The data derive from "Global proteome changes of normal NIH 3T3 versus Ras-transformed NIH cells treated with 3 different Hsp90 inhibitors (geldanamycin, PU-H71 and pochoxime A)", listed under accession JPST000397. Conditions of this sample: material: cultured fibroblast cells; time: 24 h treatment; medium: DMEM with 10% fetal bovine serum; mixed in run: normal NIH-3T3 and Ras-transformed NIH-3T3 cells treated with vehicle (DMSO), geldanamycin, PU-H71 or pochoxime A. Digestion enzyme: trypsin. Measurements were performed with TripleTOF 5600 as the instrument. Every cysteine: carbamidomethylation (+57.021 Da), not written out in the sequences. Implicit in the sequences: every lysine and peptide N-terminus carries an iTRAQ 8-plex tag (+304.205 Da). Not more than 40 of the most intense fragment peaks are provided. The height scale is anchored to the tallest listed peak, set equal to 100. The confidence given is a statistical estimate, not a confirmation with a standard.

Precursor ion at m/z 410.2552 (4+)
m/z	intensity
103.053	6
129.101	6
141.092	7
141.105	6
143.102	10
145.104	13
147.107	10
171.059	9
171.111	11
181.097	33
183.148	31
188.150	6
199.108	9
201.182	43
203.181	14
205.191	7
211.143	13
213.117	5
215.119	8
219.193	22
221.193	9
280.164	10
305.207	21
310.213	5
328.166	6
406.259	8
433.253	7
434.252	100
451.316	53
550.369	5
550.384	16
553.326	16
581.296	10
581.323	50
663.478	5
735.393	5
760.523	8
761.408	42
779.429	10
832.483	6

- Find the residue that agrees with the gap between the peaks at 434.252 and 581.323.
  The match is phenylalanine (F): gap 147.071, residue mass 147.068.

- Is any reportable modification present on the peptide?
  No modification to report.

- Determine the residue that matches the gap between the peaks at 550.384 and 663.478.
  The difference is 113.094, which corresponds to leucine or isoleucine (L/I), residue mass 113.084.

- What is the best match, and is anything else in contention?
  EFPTVPLVK, 0.99

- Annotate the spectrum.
  171.111: internal PT-CO, 181.097: internal PT-H2O, 183.148: internal PL-CO, 199.108: internal PT, 211.143: internal PL, 310.213: internal VPL, 406.259: a1, 434.252: b1, 451.316: y1, 550.384: y2, 553.326: a2, 581.323: b2, 663.478: y3, 760.523: y4, 761.408: b4-H2O, 779.429: b4

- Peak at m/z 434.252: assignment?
  The ion b1 gives the peak at m/z 434.252; it corresponds to the first residue (E), charge 1+.

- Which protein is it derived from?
  UTP--glucose-1-phosphate uridylyltransferase (Ugp2, Q91ZJ5), residues 423 to 431.

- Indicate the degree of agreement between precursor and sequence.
  Theoretical m/z 410.2576; mass error -5.9 ppm.